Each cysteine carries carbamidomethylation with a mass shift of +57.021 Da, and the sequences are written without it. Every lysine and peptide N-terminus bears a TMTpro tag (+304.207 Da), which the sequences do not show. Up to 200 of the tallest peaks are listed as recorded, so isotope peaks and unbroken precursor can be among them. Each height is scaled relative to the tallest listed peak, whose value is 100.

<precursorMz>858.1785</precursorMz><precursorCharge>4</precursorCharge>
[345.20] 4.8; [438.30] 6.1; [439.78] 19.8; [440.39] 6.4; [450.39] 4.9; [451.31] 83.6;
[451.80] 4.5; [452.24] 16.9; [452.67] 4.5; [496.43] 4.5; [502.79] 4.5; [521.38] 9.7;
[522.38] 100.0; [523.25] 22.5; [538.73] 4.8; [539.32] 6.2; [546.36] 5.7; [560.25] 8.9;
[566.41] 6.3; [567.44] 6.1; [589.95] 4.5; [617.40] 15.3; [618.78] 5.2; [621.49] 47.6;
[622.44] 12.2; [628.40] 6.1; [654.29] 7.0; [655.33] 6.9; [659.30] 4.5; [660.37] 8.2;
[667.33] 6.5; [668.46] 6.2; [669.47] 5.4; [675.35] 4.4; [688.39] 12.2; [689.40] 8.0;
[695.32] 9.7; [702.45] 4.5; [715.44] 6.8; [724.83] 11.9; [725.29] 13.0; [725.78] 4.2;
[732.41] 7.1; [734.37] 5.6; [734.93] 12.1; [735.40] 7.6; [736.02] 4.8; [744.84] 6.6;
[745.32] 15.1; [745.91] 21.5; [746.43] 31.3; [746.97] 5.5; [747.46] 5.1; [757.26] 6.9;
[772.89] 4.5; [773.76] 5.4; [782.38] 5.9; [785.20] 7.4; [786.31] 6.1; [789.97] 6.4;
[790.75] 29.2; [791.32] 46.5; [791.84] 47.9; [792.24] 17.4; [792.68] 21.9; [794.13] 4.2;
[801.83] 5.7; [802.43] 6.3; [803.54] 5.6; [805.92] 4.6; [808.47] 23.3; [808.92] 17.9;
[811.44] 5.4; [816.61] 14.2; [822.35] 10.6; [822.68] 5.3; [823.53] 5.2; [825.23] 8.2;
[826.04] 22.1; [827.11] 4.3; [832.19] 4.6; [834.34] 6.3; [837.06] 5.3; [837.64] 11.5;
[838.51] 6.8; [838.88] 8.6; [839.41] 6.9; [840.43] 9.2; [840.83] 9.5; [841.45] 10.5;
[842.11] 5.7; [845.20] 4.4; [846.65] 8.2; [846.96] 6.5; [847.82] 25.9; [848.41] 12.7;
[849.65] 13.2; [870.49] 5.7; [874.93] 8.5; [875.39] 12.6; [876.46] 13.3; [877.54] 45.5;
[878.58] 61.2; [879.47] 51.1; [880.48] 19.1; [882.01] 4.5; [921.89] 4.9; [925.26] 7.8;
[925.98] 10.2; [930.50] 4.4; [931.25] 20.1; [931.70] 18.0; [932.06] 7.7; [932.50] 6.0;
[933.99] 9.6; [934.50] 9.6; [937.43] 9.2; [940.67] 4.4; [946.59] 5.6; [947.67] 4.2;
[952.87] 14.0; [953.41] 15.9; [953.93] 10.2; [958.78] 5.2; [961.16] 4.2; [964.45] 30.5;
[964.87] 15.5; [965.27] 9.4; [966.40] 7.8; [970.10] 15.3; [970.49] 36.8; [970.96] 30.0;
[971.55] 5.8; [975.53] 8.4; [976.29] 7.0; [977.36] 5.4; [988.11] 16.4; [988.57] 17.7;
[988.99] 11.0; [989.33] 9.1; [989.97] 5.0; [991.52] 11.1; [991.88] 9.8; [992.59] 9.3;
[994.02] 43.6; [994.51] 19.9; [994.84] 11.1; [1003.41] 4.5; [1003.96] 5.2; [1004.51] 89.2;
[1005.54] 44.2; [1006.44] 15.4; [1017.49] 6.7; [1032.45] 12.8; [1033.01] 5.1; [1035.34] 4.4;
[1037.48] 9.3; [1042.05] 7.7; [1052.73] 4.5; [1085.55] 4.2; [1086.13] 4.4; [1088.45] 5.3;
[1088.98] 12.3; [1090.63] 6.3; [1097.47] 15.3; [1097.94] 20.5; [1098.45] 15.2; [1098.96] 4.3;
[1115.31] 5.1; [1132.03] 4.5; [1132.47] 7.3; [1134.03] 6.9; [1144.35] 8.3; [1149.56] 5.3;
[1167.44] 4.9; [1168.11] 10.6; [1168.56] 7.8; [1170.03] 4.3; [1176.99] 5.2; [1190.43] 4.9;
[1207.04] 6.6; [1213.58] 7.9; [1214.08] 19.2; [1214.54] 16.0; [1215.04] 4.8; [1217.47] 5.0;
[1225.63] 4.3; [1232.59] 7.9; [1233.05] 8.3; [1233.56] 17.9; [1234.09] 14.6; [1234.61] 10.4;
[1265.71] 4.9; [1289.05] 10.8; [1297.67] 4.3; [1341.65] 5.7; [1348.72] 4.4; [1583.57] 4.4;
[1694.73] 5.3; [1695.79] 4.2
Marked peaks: 451.31: y1, 522.38: y2, 523.25: y2 M+1, 546.36: b2, 617.40: b3, 621.49: y3, 622.44: y3 M+1, 746.43: b4, 837.64: y5, 838.51: y5 M+1, 841.45: y13^2+, 874.93: b13^2+, 934.50: y15^2+, 975.53: b15^2+, 991.52: y16^2+, 1004.51: b6, 1005.54: b6 M+1, 1042.05: y17^2+, 1097.47: b17^2+, 1214.08: y20^2+, 1232.59: b8, 1233.56: b20^2+
Possible sequences:
- QLAEEEPMDTDQGNSMLSAIQSEVAK (prob. 99%)
PTMs: only the fixed ones
Formula: C131[13C]14H239N33[15N]4O53S2
Calculated mass: 3428.6936 Da
Precursor error: -2.5 ppm
Intensity explained: 24%
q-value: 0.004
Protein's organism: Homo sapiens
Measured neutral mass: 3428.685 Da

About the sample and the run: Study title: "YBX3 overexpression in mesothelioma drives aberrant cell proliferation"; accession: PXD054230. Sample species: Homo sapiens. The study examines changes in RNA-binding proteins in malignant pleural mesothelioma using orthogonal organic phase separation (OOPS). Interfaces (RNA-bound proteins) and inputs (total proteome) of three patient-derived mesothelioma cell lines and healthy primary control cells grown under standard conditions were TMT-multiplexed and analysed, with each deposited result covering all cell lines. Experimental condition: material: cultured cells; mixed conditions: mesothelioma patient-derived cell lines 7T, 8T, 13T and healthy primary control cells. Proteolysis: trypsin. Fragmentation was carried out by CID, with Orbitrap Fusion Lumos as the instrument. Expect fragment mass errors of up to 0.5 m/z.